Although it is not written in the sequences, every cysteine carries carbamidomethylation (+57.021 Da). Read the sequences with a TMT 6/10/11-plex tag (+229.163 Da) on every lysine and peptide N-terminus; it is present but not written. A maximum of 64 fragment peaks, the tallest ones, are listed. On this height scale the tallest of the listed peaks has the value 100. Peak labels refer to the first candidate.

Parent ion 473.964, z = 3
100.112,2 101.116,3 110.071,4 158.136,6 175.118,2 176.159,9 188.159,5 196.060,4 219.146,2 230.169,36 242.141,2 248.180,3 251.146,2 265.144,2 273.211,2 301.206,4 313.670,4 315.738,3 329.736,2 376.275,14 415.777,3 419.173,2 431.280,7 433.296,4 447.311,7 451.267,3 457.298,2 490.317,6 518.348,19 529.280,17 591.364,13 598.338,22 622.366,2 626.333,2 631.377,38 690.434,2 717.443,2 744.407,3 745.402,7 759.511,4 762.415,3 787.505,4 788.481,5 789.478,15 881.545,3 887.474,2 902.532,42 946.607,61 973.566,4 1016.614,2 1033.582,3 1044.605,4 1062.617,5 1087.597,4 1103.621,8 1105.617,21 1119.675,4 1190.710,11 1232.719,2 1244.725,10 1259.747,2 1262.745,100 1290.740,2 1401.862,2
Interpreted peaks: y1 (376.275); y2 (447.311); y3 (518.348); y5 (762.415); y6 (1119.675); b1 (301.206); b2++ (329.736); b3 (787.505); b4 (902.532); b5 (973.566); b6 (1044.605); y5-H2O (744.407); a1 (273.211); a3 (759.511); a6 (1016.614); tag ion (230.169)
Rank 1: AKEDAAK
Conf.: firm
Calculated monoisotopic mass: 1418.8702 Da

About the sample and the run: Sample organism: Nematostella vectensis. Recorded for this sample: material: decellularized mesoglea (extracellular matrix). Proteolytic enzyme: trypsin. Mass spectrometer: Q Exactive.